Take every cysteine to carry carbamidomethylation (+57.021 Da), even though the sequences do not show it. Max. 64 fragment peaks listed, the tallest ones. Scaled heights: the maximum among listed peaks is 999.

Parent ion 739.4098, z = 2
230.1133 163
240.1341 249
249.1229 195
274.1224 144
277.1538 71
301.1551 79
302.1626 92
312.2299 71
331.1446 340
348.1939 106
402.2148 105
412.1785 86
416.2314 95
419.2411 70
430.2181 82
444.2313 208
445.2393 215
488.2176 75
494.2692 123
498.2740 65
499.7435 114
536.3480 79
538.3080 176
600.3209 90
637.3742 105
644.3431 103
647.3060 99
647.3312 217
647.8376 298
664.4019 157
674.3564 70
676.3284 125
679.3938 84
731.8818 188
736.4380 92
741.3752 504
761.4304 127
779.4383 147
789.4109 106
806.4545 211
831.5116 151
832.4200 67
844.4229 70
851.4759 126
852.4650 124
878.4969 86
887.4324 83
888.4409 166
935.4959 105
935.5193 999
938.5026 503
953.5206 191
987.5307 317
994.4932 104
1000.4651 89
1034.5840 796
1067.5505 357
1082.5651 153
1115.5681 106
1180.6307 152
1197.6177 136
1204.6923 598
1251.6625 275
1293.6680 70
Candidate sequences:
#1 ICGLVGVDQYLIK | confident, 99%
Modified residues: only the fixed ones
Chemical formula: C67H112N16O19S
Calculated mass: 1476.8010 Da
Error: +2.7 ppm
Cleavages seen: 8 of 12
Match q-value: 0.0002
Observed mass: 1476.805 Da
Stretches of unproven order: I1-C2, Y10-K13
Identified fragments:
536.3480  y4
664.4019  y5
779.4383  y6
878.4969  y7
935.5193  y8
1034.5840  y9
1204.6923  y11
274.1224  b2
331.1446  b3
444.2313  b4
600.3209  b6
761.4304  y6-H2O
674.3564  y12-NH3++
416.2314  a4

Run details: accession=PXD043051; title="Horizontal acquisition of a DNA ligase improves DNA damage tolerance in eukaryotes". The biological material was derived from Adineta vaga. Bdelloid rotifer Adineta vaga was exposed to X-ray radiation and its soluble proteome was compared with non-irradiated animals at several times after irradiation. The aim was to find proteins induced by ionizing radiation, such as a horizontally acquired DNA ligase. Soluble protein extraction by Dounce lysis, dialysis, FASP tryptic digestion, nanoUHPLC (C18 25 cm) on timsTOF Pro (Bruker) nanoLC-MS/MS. Conditions of this sample: material: whole animal soluble protein extract. Protease for the digest: trypsin. Spectra were acquired on timsTOF Pro.